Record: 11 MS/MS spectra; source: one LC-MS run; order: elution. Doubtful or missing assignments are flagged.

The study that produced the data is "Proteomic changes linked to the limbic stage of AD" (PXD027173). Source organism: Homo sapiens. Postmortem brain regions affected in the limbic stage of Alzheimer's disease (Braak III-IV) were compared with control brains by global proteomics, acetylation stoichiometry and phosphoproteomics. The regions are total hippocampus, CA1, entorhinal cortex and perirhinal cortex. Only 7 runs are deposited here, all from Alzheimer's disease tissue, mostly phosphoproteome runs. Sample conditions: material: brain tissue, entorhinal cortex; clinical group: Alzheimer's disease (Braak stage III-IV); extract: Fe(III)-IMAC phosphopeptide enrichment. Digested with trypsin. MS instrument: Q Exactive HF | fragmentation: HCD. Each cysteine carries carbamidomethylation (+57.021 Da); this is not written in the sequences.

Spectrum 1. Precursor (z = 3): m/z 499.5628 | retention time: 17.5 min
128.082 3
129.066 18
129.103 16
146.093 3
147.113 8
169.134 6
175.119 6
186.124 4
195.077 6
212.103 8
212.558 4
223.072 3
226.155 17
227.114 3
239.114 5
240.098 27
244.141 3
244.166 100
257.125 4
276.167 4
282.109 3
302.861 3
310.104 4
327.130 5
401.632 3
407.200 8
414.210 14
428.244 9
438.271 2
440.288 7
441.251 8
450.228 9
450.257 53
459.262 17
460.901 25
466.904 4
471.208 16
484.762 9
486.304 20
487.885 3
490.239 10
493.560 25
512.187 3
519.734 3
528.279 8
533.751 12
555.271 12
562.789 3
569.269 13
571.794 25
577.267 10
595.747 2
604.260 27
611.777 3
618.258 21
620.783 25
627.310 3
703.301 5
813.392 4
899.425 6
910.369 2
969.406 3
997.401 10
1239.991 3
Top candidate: QQSSSSRES[Phospho]PVPK
Match confidence: fairly high
Alternatives: QQSSSS[Phospho]RESPVPK, very low
The peaks do not settle the modification site.
Peaks accounted for for the leading candidate:
128.082 3 ?
129.066 18 ?
129.103 16 y1-18
146.093 3 ?
147.113 8 y1
169.134 6 ?
175.119 6 ?
186.124 4 ?
195.077 6 ?
212.103 8 ?
212.558 4 ?
223.072 3 ?
226.155 17 y2-18
227.114 3 ?
239.114 5 b2-18
240.098 27 b2-17
244.141 3 internal-SR
244.166 100 y2
257.125 4 b2
276.167 4 ?
282.109 3 ?
302.861 3 ?
310.104 4 ?
327.130 5 b3-17
401.632 3 ?
407.200 8 ?
414.210 14 ?
428.244 9 ?
438.271 2 ?
440.288 7 y4
441.251 8 y8-98^2
450.228 9 ?
450.257 53 ?
459.262 17 ?
460.901 25 ?
466.904 4 parent-98^3
471.208 16 ?
484.762 9 y9-98^2
486.304 20 ?
487.885 3 ?
490.239 10 y8^2
493.560 25 parent-18^3
512.187 3 ?
519.734 3 ?
528.279 8 y10-98^2
533.751 12 y9^2
555.271 12 ?
562.789 3 ?
569.269 13 ?
571.794 25 y11-98^2
577.267 10 y10^2
595.747 2 ?
604.260 27 ?
611.777 3 y11-18^2
618.258 21 b11-18^2
620.783 25 y11^2
627.310 3 ?
703.301 5 ?
813.392 4 ?
899.425 6 ?
910.369 2 ?
969.406 3 ?
997.401 10 ?
1239.991 3 ?

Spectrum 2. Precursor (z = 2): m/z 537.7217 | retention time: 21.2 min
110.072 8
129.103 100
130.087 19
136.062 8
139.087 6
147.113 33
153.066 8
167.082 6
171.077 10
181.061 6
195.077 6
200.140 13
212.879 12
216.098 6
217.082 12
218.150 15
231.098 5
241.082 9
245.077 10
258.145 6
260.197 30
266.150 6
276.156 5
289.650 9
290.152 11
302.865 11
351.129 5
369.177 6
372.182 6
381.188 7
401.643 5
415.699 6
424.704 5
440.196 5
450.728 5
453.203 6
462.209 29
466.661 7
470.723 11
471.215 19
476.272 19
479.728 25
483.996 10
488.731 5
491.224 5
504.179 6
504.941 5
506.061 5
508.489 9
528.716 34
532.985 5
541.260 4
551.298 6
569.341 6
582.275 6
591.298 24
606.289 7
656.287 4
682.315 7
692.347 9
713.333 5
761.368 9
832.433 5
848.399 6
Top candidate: QSS[Phospho]TDSELK
Match confidence: fairly high
Alternatives: n/a
Peaks accounted for:
110.072 8 ?
129.103 100 y1-18
130.087 19 y1-17
136.062 8 ?
139.087 6 ?
147.113 33 y1
153.066 8 ?
167.082 6 ?
171.077 10 ?
181.061 6 ?
195.077 6 ?
200.140 13 ?
212.879 12 ?
216.098 6 b2
217.082 12 ?
218.150 15 ?
231.098 5 ?
241.082 9 ?
245.077 10 ?
258.145 6 ?
260.197 30 y2
266.150 6 ?
276.156 5 ?
289.650 9 ?
290.152 11 ?
302.865 11 ?
351.129 5 ?
369.177 6 ?
372.182 6 ?
381.188 7 y7-98^2
401.643 5 ?
415.699 6 ?
424.704 5 y8-98^2
440.196 5 ?
450.728 5 ?
453.203 6 ?
462.209 29 ?
466.661 7 ?
470.723 11 ?
471.215 19 ?
476.272 19 y4
479.728 25 ?
483.996 10 ?
488.731 5 parent-98^2
491.224 5 ?
504.179 6 ?
504.941 5 ?
506.061 5 ?
508.489 9 ?
528.716 34 parent-18^2
532.985 5 ?
541.260 4 ?
551.298 6 ?
569.341 6 ?
582.275 6 ?
591.298 24 y5
606.289 7 ?
656.287 4 ?
682.315 7 ?
692.347 9 y6
713.333 5 ?
761.368 9 y7-98
832.433 5 ?
848.399 6 y8-98

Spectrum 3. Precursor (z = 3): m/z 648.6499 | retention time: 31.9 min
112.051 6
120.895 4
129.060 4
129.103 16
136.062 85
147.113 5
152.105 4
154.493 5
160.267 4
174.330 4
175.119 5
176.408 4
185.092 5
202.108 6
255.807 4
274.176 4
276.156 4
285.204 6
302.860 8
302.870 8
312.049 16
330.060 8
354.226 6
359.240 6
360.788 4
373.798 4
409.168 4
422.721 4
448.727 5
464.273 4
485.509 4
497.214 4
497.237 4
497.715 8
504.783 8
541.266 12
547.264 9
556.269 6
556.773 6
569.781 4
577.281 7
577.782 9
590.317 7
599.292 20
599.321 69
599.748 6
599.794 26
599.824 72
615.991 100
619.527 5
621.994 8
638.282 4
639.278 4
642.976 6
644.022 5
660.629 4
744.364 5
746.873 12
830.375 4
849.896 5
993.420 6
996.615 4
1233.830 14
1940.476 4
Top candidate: RKS[Phospho]PEEESRPPPDLAR
Match confidence: fairly high
Alternatives: n/a
Peaks accounted for:
112.051 6 ?
120.895 4 ?
129.060 4 ?
129.103 16 ?
136.062 85 ?
147.113 5 ?
152.105 4 ?
154.493 5 ?
160.267 4 ?
174.330 4 ?
175.119 5 y1
176.408 4 ?
185.092 5 ?
202.108 6 ?
255.807 4 ?
274.176 4 ?
276.156 4 ?
285.204 6 b2
302.860 8 ?
302.870 8 ?
312.049 16 ?
330.060 8 ?
354.226 6 b3-98
359.240 6 y3
360.788 4 ?
373.798 4 ?
409.168 4 ?
422.721 4 ?
448.727 5 ?
464.273 4 ?
485.509 4 ?
497.214 4 ?
497.237 4 ?
497.715 8 ?
504.783 8 y9^2
541.266 12 ?
547.264 9 ?
556.269 6 ?
556.773 6 ?
569.781 4 ?
577.281 7 ?
577.782 9 ?
590.317 7 ?
599.292 20 ?
599.321 69 ?
599.748 6 ?
599.794 26 ?
599.824 72 ?
615.991 100 parent-98^3
619.527 5 ?
621.994 8 ?
638.282 4 ?
639.278 4 ?
642.976 6 parent-17^3
644.022 5 ?
660.629 4 ?
744.364 5 b13-98^2
746.873 12 y13^2
830.375 4 y14^2
849.896 5 b14^2
993.420 6 ?
996.615 4 ?
1233.830 14 ?
1940.476 4 ?

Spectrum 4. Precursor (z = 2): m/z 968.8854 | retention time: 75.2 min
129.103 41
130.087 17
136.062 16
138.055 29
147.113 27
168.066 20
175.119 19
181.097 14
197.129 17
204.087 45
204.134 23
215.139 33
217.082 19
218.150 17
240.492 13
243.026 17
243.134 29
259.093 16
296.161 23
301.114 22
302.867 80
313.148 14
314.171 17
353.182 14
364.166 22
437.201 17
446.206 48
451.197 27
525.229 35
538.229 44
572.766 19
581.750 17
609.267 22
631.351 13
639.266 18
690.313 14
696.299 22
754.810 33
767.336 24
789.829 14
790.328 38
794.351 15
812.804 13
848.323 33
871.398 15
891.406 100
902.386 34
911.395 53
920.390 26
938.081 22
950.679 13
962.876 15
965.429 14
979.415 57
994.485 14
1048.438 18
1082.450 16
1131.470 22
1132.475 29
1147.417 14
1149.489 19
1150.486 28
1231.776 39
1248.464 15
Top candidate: ELAGGDFTS[Phospho]PDASASSCGK
Match confidence: fairly high
Alternatives: n/a
Peaks accounted for:
129.103 41 y1-18
130.087 17 y1-17
136.062 16 ?
138.055 29 ?
147.113 27 y1
168.066 20 ?
175.119 19 ?
181.097 14 ?
197.129 17 ?
204.087 45 ?
204.134 23 y2
215.139 33 a2
217.082 19 ?
218.150 17 ?
240.492 13 ?
243.026 17 ?
243.134 29 b2
259.093 16 ?
296.161 23 b3-18
301.114 22 internal-AGGD
302.867 80 ?
313.148 14 ?
314.171 17 b3
353.182 14 b4-18
364.166 22 y3
437.201 17 ?
446.206 48 ?
451.197 27 y4
525.229 35 b6-18
538.229 44 y5
572.766 19 ?
581.750 17 ?
609.267 22 y6
631.351 13 ?
639.266 18 ?
690.313 14 b7
696.299 22 y7
754.810 33 ?
767.336 24 y8
789.829 14 ?
790.328 38 ?
794.351 15 ?
812.804 13 ?
848.323 33 ?
871.398 15 ?
891.406 100 ?
902.386 34 ?
911.395 53 ?
920.390 26 ?
938.081 22 ?
950.679 13 ?
962.876 15 ?
965.429 14 ?
979.415 57 y10
994.485 14 ?
1048.438 18 y11-98
1082.450 16 ?
1131.470 22 ?
1132.475 29 ?
1147.417 14 ?
1149.489 19 y12-98
1150.486 28 ?
1231.776 39 ?
1248.464 15 ?

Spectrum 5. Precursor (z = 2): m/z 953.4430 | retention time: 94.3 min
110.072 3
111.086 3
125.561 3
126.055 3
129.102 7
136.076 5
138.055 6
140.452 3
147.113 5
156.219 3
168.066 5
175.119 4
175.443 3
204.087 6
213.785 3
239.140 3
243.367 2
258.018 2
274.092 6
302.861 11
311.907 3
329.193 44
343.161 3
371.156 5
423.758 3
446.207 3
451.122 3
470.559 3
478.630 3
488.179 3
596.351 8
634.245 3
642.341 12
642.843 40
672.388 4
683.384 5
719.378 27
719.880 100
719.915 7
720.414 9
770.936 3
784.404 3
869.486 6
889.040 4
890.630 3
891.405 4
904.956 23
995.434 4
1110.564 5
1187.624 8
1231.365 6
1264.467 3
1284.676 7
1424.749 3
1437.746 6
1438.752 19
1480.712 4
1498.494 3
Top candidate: S[Phospho]ATEPGPPGYSVSPAVPGR
Match confidence: medium
Alternatives: SAT[Phospho]EPGPPGYSVSPAVPGR, very low
The peaks do not settle the modification site.
Peaks accounted for for the leading candidate:
110.072 3 ?
111.086 3 ?
125.561 3 ?
126.055 3 ?
129.102 7 ?
136.076 5 Y immonium
138.055 6 ?
140.452 3 ?
147.113 5 ?
156.219 3 ?
168.066 5 ?
175.119 4 y1
175.443 3 ?
204.087 6 ?
213.785 3 ?
239.140 3 ?
243.367 2 ?
258.018 2 ?
274.092 6 ?
302.861 11 ?
311.907 3 ?
329.193 44 y3
343.161 3 ?
371.156 5 b4-98
423.758 3 ?
446.207 3 ?
451.122 3 b4-18
470.559 3 ?
478.630 3 ?
488.179 3 ?
596.351 8 y6
634.245 3 ?
642.341 12 y13^2
642.843 40 ?
672.388 4 ?
683.384 5 y7
719.378 27 y15^2
719.880 100 ?
719.915 7 ?
720.414 9 ?
770.936 3 ?
784.404 3 ?
869.486 6 y9
889.040 4 ?
890.630 3 ?
891.405 4 ?
904.956 23 ?
995.434 4 ?
1110.564 5 ?
1187.624 8 ?
1231.365 6 ?
1264.467 3 ?
1284.676 7 ?
1424.749 3 ?
1437.746 6 y15
1438.752 19 ?
1480.712 4 ?
1498.494 3 ?

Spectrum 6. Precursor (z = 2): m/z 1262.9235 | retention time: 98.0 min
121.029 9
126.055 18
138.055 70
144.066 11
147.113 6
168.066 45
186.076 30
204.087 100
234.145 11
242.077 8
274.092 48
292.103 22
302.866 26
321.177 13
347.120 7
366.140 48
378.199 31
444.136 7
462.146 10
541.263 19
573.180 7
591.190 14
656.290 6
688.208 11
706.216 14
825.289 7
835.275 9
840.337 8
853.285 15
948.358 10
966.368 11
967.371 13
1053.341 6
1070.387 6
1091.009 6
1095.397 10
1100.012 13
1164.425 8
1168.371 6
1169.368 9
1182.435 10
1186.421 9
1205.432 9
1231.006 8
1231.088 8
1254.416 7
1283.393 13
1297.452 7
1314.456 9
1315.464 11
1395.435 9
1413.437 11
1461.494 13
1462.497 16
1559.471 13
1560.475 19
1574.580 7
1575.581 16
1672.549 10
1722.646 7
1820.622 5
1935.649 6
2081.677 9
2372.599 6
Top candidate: DSGSDEDFLM[Oxidation]EDDDDS[Phospho]DYGSSK
Match confidence: high
Alternatives: n/a
Peaks accounted for:
121.029 9 ?
126.055 18 ?
138.055 70 ?
144.066 11 ?
147.113 6 y1
168.066 45 ?
186.076 30 ?
204.087 100 ?
234.145 11 y2
242.077 8 b3-18
274.092 48 ?
292.103 22 ?
302.866 26 ?
321.177 13 y3
347.120 7 b4
366.140 48 ?
378.199 31 y4
444.136 7 b5-18
462.146 10 b5
541.263 19 y5
573.180 7 b6-18
591.190 14 b6
656.290 6 y6
688.208 11 b7-18
706.216 14 b7
825.289 7 a8
835.275 9 b8-18
840.337 8 y8-98
853.285 15 b8
948.358 10 b9-18
966.368 11 b9
967.371 13 b9 13C
1053.341 6 y9
1070.387 6 y10-98
1091.009 6 ?
1095.397 10 b10-18
1100.012 13 ?
1164.425 8 ?
1168.371 6 y10
1169.368 9 ?
1182.435 10 ?
1186.421 9 ?
1205.432 9 ?
1231.006 8 ?
1231.088 8 ?
1254.416 7 parent-17^2
1283.393 13 y11
1297.452 7 ?
1314.456 9 y12-98
1315.464 11 y12-98 13C
1395.435 9 ?
1413.437 11 ?
1461.494 13 y13-98
1462.497 16 y13-98 13C
1559.471 13 y13
1560.475 19 y13 13C
1574.580 7 y14-98
1575.581 16 ?
1672.549 10 y14
1722.646 7 ?
1820.622 5 ?
1935.649 6 ?
2081.677 9 ?
2372.599 6 ?

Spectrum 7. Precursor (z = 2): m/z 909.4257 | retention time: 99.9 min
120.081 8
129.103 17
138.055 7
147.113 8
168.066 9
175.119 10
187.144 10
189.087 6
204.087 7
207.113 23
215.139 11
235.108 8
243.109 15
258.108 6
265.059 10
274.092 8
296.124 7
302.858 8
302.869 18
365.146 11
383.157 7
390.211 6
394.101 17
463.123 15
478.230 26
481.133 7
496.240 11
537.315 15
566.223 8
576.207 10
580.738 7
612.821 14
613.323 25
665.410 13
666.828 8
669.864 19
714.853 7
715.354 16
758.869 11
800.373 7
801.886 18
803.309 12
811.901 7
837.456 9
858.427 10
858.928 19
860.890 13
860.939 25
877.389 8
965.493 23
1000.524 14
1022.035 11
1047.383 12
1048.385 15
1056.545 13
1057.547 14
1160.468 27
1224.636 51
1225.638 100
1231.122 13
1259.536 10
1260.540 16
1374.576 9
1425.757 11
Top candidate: S[Phospho]PESLPAGPGAAALEGGTR
Match confidence: fairly high
Alternatives: n/a
Peaks accounted for:
120.081 8 ?
129.103 17 ?
138.055 7 ?
147.113 8 ?
168.066 9 ?
175.119 10 y1
187.144 10 ?
189.087 6 ?
204.087 7 ?
207.113 23 ?
215.139 11 ?
235.108 8 ?
243.109 15 ?
258.108 6 ?
265.059 10 b2
274.092 8 ?
296.124 7 b3-98
302.858 8 ?
302.869 18 ?
365.146 11 ?
383.157 7 b4-98
390.211 6 y4
394.101 17 b3
463.123 15 b4-18
478.230 26 ?
481.133 7 b4
496.240 11 b5-98
537.315 15 ?
566.223 8 ?
576.207 10 b5-18
580.738 7 ?
612.821 14 y14^2
613.323 25 ?
665.410 13 ?
666.828 8 ?
669.864 19 ?
714.853 7 ?
715.354 16 ?
758.869 11 ?
800.373 7 ?
801.886 18 ?
803.309 12 ?
811.901 7 ?
837.456 9 ?
858.427 10 ?
858.928 19 ?
860.890 13 ?
860.939 25 ?
877.389 8 ?
965.493 23 ?
1000.524 14 ?
1022.035 11 ?
1047.383 12 ?
1048.385 15 ?
1056.545 13 y12
1057.547 14 y12 13C
1160.468 27 ?
1224.636 51 y14
1225.638 100 ?
1231.122 13 ?
1259.536 10 ?
1260.540 16 ?
1374.576 9 ?
1425.757 11 ?

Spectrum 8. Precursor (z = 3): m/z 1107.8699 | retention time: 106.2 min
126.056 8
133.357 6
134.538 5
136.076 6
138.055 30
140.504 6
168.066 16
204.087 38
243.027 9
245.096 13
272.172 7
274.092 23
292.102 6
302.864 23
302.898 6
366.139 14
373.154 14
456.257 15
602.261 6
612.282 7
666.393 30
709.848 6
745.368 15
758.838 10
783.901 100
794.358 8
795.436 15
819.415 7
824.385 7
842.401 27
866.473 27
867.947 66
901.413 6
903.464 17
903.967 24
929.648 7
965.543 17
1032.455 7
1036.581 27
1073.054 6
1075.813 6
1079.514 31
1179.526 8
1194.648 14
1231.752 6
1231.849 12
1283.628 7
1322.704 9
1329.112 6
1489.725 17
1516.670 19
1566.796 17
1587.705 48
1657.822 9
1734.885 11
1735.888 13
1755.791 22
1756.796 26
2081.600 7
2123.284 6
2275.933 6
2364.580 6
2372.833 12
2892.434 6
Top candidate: LGGAEEERPGT[Phospho]PELAPAPM[Oxidation]QSAAVAEPLPSPR
Match confidence: fairly high
Alternatives: n/a
Peaks accounted for:
126.056 8 ?
133.357 6 ?
134.538 5 ?
136.076 6 ?
138.055 30 ?
140.504 6 ?
168.066 16 ?
204.087 38 ?
243.027 9 ?
245.096 13 internal-PM[Oxidation]
272.172 7 y2
274.092 23 ?
292.102 6 ?
302.864 23 ?
302.898 6 ?
366.139 14 ?
373.154 14 internal-PM[Oxidation]Q
456.257 15 y4
602.261 6 internal-PM[Oxidation]QSAA
612.282 7 ?
666.393 30 y6
709.848 6 b14-98^2
745.368 15 b15-98^2
758.838 10 b14^2
783.901 100 y15^2
794.358 8 b15^2
795.436 15 y7
819.415 7 y16^2
824.385 7 b8-18
842.401 27 b8
866.473 27 y8
867.947 66 y17^2
901.413 6 ?
903.464 17 y18^2
903.967 24 y18^2 13C
929.648 7 ?
965.543 17 y9
1032.455 7 ?
1036.581 27 y10
1073.054 6 y21^2
1075.813 6 ?
1079.514 31 b11-98
1179.526 8 ?
1194.648 14 y12
1231.752 6 ?
1231.849 12 ?
1283.628 7 ?
1322.704 9 y13
1329.112 6 ?
1489.725 17 b15-98
1516.670 19 b14
1566.796 17 y15
1587.705 48 b15
1657.822 9 b17-98
1734.885 11 y17
1735.888 13 y17 13C
1755.791 22 b17
1756.796 26 b17 13C
2081.600 7 ?
2123.284 6 ?
2275.933 6 ?
2364.580 6 ?
2372.833 12 ?
2892.434 6 ?

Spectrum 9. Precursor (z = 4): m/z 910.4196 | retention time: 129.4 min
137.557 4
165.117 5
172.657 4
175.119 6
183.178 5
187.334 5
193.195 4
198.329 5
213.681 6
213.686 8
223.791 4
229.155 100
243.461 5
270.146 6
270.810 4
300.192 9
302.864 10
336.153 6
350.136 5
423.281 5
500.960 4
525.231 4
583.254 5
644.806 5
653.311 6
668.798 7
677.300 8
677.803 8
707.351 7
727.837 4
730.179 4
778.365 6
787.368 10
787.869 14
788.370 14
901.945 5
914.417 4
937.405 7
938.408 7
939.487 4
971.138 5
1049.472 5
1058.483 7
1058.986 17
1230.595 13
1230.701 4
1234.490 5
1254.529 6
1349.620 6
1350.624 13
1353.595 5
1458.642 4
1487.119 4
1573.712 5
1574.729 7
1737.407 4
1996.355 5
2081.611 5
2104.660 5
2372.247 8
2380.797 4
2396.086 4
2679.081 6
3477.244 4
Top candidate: LASPSGSTSS[Phospho]GLEVVAPEGTSAPGGGPGTLDDSATICR
Match confidence: very low
Alternatives: LAS[Phospho]PSGSTSSGLEVVAPEGTSAPGGGPGTLDDSATICR, very low; LASPS[Phospho]GSTSSGLEVVAPEGTSAPGGGPGTLDDSATICR, very low; LASPSGS[Phospho]TSSGLEVVAPEGTSAPGGGPGTLDDSATICR, very low
The peaks do not settle the modification site.
Peaks accounted for for the leading candidate:
137.557 4 ?
165.117 5 ?
172.657 4 ?
175.119 6 y1
183.178 5 ?
187.334 5 ?
193.195 4 ?
198.329 5 ?
213.681 6 ?
213.686 8 ?
223.791 4 ?
229.155 100 ?
243.461 5 ?
270.146 6 ?
270.810 4 ?
300.192 9 ?
302.864 10 ?
336.153 6 ?
350.136 5 ?
423.281 5 ?
500.960 4 ?
525.231 4 ?
583.254 5 ?
644.806 5 ?
653.311 6 y12^2
668.798 7 ?
677.300 8 ?
677.803 8 ?
707.351 7 y6
727.837 4 ?
730.179 4 ?
778.365 6 y16-18^2
787.368 10 y16^2
787.869 14 y16^2 13C
788.370 14 y16^2 13C2
901.945 5 ?
914.417 4 b11-98
937.405 7 y8
938.408 7 y8 13C
939.487 4 ?
971.138 5 ?
1049.472 5 y22-18^2
1058.483 7 y22^2
1058.986 17 y22^2 13C
1230.595 13 ?
1230.701 4 ?
1234.490 5 ?
1254.529 6 b13
1349.620 6 ?
1350.624 13 ?
1353.595 5 b14
1458.642 4 ?
1487.119 4 ?
1573.712 5 ?
1574.729 7 ?
1737.407 4 ?
1996.355 5 ?
2081.611 5 ?
2104.660 5 ?
2372.247 8 ?
2380.797 4 ?
2396.086 4 ?
2679.081 6 ?
3477.244 4 ?

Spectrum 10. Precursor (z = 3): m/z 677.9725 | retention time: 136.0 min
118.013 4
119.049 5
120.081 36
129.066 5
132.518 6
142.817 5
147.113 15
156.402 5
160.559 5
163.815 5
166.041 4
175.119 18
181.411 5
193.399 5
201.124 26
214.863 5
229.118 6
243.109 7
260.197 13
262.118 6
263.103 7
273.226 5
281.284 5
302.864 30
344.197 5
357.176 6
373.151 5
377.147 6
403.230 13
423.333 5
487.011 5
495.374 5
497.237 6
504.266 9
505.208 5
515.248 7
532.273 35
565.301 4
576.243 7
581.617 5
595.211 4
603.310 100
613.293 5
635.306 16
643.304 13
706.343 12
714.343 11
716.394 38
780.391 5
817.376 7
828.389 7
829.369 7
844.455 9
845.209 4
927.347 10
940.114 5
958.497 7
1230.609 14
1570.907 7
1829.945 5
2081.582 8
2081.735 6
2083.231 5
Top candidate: S[Phospho]SLSSAQADFNQLAELDR
Match confidence: low
Alternatives: SSLS[Phospho]SAQADFNQLAELDR, very low; SS[Phospho]LSSAQADFNQLAELDR, very low
The peaks do not settle the modification site.
Peaks accounted for for the leading candidate:
118.013 4 ?
119.049 5 ?
120.081 36 F immonium
129.066 5 ?
132.518 6 ?
142.817 5 ?
147.113 15 ?
156.402 5 ?
160.559 5 ?
163.815 5 ?
166.041 4 ?
175.119 18 y1
181.411 5 ?
193.399 5 ?
201.124 26 internal-SL
214.863 5 ?
229.118 6 internal-LD
243.109 7 internal-NQ
260.197 13 ?
262.118 6 internal-FN
263.103 7 internal-DF
273.226 5 ?
281.284 5 ?
302.864 30 ?
344.197 5 ?
357.176 6 b4-98
373.151 5 ?
377.147 6 internal-DFN
403.230 13 y3
423.333 5 ?
487.011 5 ?
495.374 5 ?
497.237 6 ?
504.266 9 ?
505.208 5 internal-DFNQ
515.248 7 b6-98
532.273 35 y4
565.301 4 ?
576.243 7 ?
581.617 5 ?
595.211 4 b6-18
603.310 100 y5
613.293 5 ?
635.306 16 ?
643.304 13 b7-98
706.343 12 ?
714.343 11 b8-98
716.394 38 y6
780.391 5 ?
817.376 7 ?
828.389 7 ?
829.369 7 b9-98
844.455 9 y7
845.209 4 ?
927.347 10 b9
940.114 5 ?
958.497 7 y8
1230.609 14 ?
1570.907 7 ?
1829.945 5 ?
2081.582 8 ?
2081.735 6 ?
2083.231 5 ?

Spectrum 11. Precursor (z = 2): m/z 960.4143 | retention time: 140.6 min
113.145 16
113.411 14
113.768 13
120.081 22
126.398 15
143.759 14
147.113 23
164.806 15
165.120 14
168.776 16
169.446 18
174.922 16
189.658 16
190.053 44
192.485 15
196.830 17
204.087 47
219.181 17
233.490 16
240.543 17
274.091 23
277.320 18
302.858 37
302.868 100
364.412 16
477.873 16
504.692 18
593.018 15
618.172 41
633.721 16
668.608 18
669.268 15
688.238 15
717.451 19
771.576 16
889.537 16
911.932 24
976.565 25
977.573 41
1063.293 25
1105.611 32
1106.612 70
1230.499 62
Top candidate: [Acetyl]-M[Oxidation]DDS[Phospho]EVESTASILASVK
Match confidence: fairly high
Alternatives: n/a
Peaks accounted for:
113.145 16 ?
113.411 14 ?
113.768 13 ?
120.081 22 ?
126.398 15 ?
143.759 14 ?
147.113 23 y1
164.806 15 ?
165.120 14 ?
168.776 16 ?
169.446 18 ?
174.922 16 ?
189.658 16 ?
190.053 44 b1
192.485 15 ?
196.830 17 ?
204.087 47 ?
219.181 17 ?
233.490 16 ?
240.543 17 ?
274.091 23 ?
277.320 18 ?
302.858 37 ?
302.868 100 ?
364.412 16 ?
477.873 16 ?
504.692 18 ?
593.018 15 ?
618.172 41 b5-98
633.721 16 ?
668.608 18 ?
669.268 15 ?
688.238 15 ?
717.451 19 y7
771.576 16 ?
889.537 16 y9
911.932 24 ?
976.565 25 y10
977.573 41 ?
1063.293 25 ?
1105.611 32 y11
1106.612 70 ?
1230.499 62 ?